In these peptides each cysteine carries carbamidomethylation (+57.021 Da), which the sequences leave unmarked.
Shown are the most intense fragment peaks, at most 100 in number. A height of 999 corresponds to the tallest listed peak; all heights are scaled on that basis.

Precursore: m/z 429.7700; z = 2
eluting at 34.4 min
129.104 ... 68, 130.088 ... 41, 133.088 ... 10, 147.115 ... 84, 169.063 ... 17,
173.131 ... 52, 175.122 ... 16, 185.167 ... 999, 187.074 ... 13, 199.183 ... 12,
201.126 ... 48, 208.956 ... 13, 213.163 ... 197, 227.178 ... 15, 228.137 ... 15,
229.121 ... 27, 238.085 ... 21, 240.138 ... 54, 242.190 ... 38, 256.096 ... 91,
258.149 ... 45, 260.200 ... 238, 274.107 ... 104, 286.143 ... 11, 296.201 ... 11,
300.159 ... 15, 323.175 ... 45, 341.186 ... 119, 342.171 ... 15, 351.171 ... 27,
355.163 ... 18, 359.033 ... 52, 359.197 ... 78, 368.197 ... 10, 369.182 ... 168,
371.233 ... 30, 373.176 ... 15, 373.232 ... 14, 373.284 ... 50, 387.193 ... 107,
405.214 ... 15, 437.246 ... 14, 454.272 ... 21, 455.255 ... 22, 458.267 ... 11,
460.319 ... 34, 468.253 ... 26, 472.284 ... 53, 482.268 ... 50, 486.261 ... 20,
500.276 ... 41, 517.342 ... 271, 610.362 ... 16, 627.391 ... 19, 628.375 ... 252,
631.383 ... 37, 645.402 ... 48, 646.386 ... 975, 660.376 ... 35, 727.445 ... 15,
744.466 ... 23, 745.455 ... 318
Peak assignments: 129.104 = y1-H2O | 130.088 = y1-NH3 | 147.115 = y1 | 173.131 = internal-SI-CO | 185.167 = a2 | 187.074 = internal-Q(deam)G | 199.183 = internal-IL-CO | 201.126 = internal-SI | 213.163 = b2 | 227.178 = internal-IL | 229.121 = internal-VQ(deam) | 240.138 = internal-GSI-H2O | 242.190 = y2-H2O | 256.096 = internal-Q(deam)GS-H2O | 258.149 = internal-GSI | 260.200 = y2 | 274.107 = internal-Q(deam)GS | 286.143 = internal-VQ(deam)G | 371.233 = internal-GSIL | 373.176 = internal-VQ(deam)GS | 373.232 = y7^2 | 373.284 = y3 | 387.193 = internal-Q(deam)GSI | 458.267 = a5 | 460.319 = y4 | 468.253 = b5-H2O | 486.261 = b5 | 517.342 = y5 | 628.375 = y6-H2O | 646.386 = y6 | 727.445 = y7-H2O | 745.455 = y7
Top candidate: LVQ(deam)GSILK
Match confidence: very high
Could also be: none found
Molecular formula: C39H71N9O12
Calculated mass: 857.5222 Da
Mass error: +3.8 ppm
Taxon: Homo sapiens
Order not fixed by the main ion series: none

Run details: Species sampled: Homo sapiens. Digestion protease: trypsin. Fragmentation type: HCD.